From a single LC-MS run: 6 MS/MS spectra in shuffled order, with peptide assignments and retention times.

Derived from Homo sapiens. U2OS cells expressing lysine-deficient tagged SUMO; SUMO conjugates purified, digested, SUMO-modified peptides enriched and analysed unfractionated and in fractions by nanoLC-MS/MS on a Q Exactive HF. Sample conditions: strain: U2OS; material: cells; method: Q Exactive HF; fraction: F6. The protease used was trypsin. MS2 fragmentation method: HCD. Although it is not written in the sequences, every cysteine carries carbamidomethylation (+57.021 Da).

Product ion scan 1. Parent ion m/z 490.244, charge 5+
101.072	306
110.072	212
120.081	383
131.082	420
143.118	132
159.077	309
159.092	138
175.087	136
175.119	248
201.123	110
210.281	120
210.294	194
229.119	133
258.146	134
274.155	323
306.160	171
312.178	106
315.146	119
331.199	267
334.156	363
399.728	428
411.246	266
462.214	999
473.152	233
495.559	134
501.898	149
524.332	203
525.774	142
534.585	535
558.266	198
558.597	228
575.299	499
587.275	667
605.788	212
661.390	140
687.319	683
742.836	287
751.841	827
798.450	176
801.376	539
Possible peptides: {"FWQILSAVEYCHDHHIVHR": "99%"}
Peak assignments:
Imm-Q	101.072
Imm-H	110.072
Imm-F	120.081
int. SA-CO	131.082
int. SA	159.077
Imm-W	159.092
y1	175.119
int. LS	201.123
int. VE	229.119
int. SAV	258.146
a2	306.160
y2	312.178
int. WQ	315.146
y5++	331.199
b2	334.156
y6++	399.728
y3	411.246
b3	462.214
y4	524.332
y8++	525.774
y12+++	534.585
y13+++	558.266
y13+++ 13C	558.597
b4	575.299
y14+++	587.275
y9++	605.788
y5	661.390
y10++	687.319
y11-H2O++	742.836
y11++	751.841
y6	798.450
y12++	801.376
RT (min): 40.9

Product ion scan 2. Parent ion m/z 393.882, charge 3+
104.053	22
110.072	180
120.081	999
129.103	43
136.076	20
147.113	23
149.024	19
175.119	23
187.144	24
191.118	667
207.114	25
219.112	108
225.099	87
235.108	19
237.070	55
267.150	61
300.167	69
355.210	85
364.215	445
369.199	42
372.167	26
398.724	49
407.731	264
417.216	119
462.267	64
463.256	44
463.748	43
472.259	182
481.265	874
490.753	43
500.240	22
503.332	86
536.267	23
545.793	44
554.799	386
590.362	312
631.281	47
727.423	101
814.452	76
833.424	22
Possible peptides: {"AFFSHSSLRK": "99%"}
Peak assignments:
Imm-H	110.072
Imm-F	120.081
y1-H2O	129.103
y1	147.113
a2	191.118
int. FS-CO	207.114
b2	219.112
int. SH	225.099
int. FS	235.108
y6-H2O++	355.210
y6++	364.215
int. FSH	372.167
y7-H2O++	398.724
y7++	407.731
y8-H2O++	472.259
y8++	481.265
y4	503.332
y9-H2O++	545.793
y9++	554.799
y5	590.362
y6	727.423
y7	814.452
RT (min): 12.7

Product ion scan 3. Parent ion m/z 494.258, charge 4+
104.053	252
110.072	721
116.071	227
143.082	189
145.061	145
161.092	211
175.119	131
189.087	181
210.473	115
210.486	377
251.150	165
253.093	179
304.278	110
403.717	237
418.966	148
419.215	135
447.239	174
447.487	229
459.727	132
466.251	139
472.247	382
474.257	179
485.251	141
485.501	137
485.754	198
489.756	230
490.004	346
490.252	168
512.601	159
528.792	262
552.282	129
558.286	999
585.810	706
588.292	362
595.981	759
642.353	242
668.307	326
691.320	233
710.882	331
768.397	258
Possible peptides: {"STLHDHLNLHSGARPYR": "99%"}
Peak assignments:
Imm-H	110.072
int. SG	145.061
a2	161.092
y1	175.119
b2	189.087
int. LH	251.150
int. HD	253.093
y7++	403.717
y14++++	418.966
b11+++	419.215
y15++++	447.239
y15++++ 13C	447.487
b8++	459.727
y8++	472.247
y12+++	474.257
p-H2O++++	489.756
p-NH3++++	490.004
p-NH3++++ 13C	490.252
y13+++	512.601
y9++	528.792
y14+++	558.286
y10++	585.810
y15+++	595.981
y11++	642.353
b6	691.320
y12++	710.882
y13++	768.397
RT (min): 13.4

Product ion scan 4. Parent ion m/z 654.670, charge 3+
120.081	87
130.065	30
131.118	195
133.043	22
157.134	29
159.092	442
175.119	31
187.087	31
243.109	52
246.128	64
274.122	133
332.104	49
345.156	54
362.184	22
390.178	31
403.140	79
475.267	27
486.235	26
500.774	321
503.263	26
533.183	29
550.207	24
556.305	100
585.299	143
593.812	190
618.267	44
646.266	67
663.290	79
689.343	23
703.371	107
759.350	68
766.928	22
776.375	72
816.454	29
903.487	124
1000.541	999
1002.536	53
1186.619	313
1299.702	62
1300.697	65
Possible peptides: {"LCGNAFIWPSLFHMLR": "99%"}
Peak assignments:
Imm-F	120.081
Imm-C(cam)	133.043
Imm-W	159.092
y1	175.119
int. GNA	243.109
a2	246.128
b2	274.122
int. CGN	332.104
int. GNAF	390.178
int. CGNA	403.140
y8++	500.774
y4	556.305
y9-NH3++	585.299
y9++	593.812
b6-NH3	646.266
b6	663.290
y5	703.371
b7-NH3	759.350
b7	776.375
y6	816.454
y7	903.487
y8	1000.541
y9	1186.619
y10	1299.702
y10 13C	1300.697
RT (min): 67.1

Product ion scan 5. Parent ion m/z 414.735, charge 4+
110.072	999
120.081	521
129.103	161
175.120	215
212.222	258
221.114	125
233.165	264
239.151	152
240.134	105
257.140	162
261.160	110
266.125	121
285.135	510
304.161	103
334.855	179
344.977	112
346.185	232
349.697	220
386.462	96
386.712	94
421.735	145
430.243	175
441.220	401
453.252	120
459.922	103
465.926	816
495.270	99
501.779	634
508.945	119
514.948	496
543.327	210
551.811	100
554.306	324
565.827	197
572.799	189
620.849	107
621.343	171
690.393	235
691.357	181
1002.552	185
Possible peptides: {"LFHQKPTLHIHER": "99%"}
Peak assignments:
Imm-H	110.072
Imm-F	120.081
y1	175.120
y3++	221.114
a2	233.165
int. FH-CO	257.140
b2	261.160
int. HQ	266.125
int. FH	285.135
y2	304.161
y8+++	334.855
y5++	346.185
y11++++	349.697
y12++++	386.462
y12++++ 13C	386.712
y3	441.220
y7++	453.252
y11+++	465.926
y8++	501.779
y12+++	514.948
b9++	551.811
y4	554.306
y9++	565.827
y10-H2O++	620.849
y10-NH3++	621.343
y5	691.357
y8	1002.552
RT (min): 11.4

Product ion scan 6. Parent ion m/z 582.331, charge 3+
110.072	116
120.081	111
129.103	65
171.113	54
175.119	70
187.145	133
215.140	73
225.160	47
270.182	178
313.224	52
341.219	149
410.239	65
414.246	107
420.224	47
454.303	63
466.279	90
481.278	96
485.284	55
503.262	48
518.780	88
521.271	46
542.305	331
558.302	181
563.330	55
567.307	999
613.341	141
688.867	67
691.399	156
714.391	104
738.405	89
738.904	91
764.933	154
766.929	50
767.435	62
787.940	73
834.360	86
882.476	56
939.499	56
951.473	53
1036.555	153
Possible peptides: {"GVLALSAPPGPATAGAAAPR": "99%"}
Peak assignments:
a2	129.103
y1	175.119
b3	270.182
a4	313.224
b4	341.219
y4	414.246
int. PPGPA	420.224
b5	454.303
y5	485.284
y12++	518.780
int. PPGPAT	521.271
y6	542.305
y13-H2O++	558.302
y13++	567.307
y7	613.341
y8	714.391
y17++	738.405
y17++ 13C	738.904
y10	882.476
y11	939.499
y12	1036.555
RT (min): 37.5